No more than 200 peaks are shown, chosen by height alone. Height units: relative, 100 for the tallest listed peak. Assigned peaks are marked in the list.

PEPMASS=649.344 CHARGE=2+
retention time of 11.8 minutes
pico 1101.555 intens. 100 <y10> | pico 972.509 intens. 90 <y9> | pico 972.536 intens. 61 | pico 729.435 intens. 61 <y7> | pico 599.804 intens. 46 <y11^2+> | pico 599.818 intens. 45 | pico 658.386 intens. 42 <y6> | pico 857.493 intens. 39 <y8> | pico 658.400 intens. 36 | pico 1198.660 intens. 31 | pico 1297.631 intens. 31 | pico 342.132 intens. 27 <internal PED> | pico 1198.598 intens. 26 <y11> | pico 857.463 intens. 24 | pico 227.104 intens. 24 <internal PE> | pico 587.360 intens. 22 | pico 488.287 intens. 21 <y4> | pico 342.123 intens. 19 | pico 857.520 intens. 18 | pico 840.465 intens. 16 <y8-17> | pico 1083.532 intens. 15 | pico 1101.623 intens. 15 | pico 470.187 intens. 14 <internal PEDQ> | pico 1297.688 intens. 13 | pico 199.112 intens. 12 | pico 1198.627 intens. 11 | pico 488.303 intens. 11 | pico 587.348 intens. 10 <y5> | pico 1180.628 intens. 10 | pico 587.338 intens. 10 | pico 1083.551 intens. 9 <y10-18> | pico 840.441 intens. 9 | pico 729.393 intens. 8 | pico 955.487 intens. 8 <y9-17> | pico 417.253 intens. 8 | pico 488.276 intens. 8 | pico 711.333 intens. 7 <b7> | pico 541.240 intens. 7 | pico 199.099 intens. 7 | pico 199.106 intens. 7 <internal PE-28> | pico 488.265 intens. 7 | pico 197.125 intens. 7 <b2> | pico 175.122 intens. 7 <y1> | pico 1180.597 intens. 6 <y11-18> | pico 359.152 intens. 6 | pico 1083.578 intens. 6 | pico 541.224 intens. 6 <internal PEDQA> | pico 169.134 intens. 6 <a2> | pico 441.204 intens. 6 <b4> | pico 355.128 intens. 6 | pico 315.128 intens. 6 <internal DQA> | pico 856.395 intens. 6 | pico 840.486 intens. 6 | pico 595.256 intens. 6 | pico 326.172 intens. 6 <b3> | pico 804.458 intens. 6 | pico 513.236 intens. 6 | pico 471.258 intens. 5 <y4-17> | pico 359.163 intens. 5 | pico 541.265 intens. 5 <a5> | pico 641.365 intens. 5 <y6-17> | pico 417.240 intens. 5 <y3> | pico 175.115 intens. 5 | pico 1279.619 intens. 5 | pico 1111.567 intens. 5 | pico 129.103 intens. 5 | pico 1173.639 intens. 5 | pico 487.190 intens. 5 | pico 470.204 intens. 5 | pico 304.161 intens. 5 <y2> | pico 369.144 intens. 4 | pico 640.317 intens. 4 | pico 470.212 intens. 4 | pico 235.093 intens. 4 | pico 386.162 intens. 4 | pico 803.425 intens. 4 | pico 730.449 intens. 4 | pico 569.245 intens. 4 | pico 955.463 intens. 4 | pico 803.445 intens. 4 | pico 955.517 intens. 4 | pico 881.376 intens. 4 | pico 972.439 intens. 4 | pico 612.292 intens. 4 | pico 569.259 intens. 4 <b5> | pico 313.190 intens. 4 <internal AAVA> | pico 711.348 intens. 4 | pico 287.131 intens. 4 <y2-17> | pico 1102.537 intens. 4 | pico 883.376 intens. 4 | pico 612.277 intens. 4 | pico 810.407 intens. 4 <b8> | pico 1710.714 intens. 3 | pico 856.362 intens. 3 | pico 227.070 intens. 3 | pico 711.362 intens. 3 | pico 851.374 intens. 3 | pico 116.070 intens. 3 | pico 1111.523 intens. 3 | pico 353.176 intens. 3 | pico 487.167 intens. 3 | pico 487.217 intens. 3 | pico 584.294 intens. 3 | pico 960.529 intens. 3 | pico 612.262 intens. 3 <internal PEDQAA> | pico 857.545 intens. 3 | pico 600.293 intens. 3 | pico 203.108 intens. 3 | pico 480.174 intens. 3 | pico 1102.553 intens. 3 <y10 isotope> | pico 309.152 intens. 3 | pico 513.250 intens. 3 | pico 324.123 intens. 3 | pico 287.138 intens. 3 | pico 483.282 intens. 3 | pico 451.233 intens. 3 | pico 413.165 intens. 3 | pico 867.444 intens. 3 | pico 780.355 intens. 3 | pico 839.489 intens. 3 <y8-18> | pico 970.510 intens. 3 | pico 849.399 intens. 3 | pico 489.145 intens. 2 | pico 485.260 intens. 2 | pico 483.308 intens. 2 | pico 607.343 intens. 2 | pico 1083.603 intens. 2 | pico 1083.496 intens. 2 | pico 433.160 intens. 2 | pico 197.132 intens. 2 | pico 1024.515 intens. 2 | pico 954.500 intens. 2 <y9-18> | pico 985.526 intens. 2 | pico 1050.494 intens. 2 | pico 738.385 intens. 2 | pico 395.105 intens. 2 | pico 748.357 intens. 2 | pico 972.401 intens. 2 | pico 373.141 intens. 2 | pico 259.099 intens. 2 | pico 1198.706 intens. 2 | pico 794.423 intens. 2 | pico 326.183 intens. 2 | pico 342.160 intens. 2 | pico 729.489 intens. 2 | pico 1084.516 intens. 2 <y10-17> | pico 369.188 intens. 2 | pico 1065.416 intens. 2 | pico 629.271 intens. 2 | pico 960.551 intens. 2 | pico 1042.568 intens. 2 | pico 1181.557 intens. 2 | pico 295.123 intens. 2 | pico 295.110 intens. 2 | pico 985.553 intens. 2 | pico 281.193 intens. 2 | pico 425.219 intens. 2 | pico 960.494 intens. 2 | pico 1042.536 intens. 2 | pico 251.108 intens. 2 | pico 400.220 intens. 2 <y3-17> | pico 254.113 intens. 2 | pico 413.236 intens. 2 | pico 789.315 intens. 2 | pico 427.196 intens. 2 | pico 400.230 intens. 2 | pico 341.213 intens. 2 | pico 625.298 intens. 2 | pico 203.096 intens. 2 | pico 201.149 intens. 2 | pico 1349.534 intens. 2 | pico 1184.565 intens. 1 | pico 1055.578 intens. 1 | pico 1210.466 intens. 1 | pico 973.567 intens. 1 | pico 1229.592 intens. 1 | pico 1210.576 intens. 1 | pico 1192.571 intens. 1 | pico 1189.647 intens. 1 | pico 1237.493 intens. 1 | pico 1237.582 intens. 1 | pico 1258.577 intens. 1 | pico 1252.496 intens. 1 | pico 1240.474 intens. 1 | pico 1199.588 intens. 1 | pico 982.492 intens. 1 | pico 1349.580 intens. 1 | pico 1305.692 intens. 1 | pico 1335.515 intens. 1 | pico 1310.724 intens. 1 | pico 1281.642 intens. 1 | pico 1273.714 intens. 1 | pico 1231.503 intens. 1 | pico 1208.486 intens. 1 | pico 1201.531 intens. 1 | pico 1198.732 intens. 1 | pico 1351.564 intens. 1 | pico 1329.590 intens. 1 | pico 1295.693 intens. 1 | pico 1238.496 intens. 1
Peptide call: VPEDQAAVALER
Confidence: 99%
Other contenders: none in contention
Explained intensity: 45%
Cleavages seen: 11 of 11
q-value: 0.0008
Protein match: Agrin (AGRN, O00468)
Organism: Homo sapiens

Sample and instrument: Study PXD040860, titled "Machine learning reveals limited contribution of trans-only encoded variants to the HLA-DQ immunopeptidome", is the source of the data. In terms of species, the sample is from Homo sapiens. Sample details: run type: fraction series; strain: IHW09090; material: HLA-homozygous B lymphoblastoid cells; medium: RPMI with 15% fetal bovine serum and sodium pyruvate; extract: HLA-DQ-bound peptides (SPVL3 antibody affinity eluate); fraction: RP-HPLC fraction 18. Protease: none. The mass spectrometer was TripleTOF 5600.